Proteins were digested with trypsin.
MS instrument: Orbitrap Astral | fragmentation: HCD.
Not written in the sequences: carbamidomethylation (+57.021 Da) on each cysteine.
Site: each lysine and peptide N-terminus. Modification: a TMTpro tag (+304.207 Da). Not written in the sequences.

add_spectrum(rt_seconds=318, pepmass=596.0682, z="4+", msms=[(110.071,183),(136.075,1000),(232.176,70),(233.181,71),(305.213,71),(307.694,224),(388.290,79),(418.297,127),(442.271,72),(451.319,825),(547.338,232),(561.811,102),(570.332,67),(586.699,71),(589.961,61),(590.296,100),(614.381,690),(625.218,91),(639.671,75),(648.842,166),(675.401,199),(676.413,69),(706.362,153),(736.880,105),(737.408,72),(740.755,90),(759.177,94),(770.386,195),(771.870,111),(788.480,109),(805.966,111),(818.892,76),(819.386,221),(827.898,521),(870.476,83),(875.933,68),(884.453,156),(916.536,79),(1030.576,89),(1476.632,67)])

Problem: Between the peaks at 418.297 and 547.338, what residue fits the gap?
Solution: The step is 129.041; glutamate (E) has residue mass 129.043 and matches it.

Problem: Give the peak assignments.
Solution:
136.08 immonium Y
451.32 y1
614.38 y2
827.90 b11++
547.34 b2
307.69 y2++
819.39 b11-NH3++
675.40 b3
770.39 b10++
110.07 immonium H
648.84 b8++
418.30 b1
788.48 b4
1030.58 b6
916.54 b5
818.89 b11-H2O++
305.21 cleaved tag
875.93 b12-NH3++

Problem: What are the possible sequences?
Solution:
  IEQLQNHENEDIYK [99%]

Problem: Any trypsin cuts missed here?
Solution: No missed sites.